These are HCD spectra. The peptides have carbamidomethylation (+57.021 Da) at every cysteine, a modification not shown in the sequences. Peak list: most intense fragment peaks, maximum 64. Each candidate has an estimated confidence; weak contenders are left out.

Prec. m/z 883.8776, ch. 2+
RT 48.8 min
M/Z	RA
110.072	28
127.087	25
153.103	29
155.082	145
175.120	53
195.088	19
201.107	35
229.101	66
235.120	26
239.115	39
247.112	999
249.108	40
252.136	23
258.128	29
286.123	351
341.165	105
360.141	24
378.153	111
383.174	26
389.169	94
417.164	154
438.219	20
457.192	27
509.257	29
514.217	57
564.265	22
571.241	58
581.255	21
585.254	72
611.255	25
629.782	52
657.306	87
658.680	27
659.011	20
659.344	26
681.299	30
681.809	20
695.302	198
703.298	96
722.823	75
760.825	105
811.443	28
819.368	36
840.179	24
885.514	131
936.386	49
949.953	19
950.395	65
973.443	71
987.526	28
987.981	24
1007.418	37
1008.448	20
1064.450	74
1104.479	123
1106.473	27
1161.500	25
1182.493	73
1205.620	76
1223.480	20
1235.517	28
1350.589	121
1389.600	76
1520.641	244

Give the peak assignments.
- 247.11: y2 +PM
- 378.15: y3 +M
- 703.30: y6 +PPM
- 1182.49: y11
- 1350.59: y13 +PA
- 155.08: b2 +PG
- 286.12: b3 +M
- 417.16: b4 +M
- 514.22: b5 +P
- 585.25: b6 +A
- 819.37: b8 +PH
- 1064.45: b11 +MGG
- 1161.50: b12 +P
- 581.26: b12++
- 629.78: b13++ +P
- 1389.60: b14 +M
- 695.30: b14++
- 1520.64: b15 +M
- 760.83: b15++
- 229.10: y2-H2O
- 360.14: y3-H2O
- 127.09: a2
- 258.13: a3
- 389.17: a4
- 235.12: int. PH
- 252.14: int. GPP
- 383.17: int. GPPM
- 457.19: int. PPMM
- 110.07: imm(H)

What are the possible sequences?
{"PGMMPAPHMGGPPMMPM": 0.99}

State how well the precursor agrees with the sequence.
A theoretical m/z of 883.8725 puts the error at +5.8 ppm.

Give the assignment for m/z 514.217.
Assignment for m/z 514.217: b5, i.e. the first 5 residues (PGMMP), charge 1+.

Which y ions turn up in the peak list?
y2, y3, y6, y11 and y13.

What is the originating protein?
U1 small nuclear ribonucleoprotein C (SNRPC, P09234), residues 89 to 105.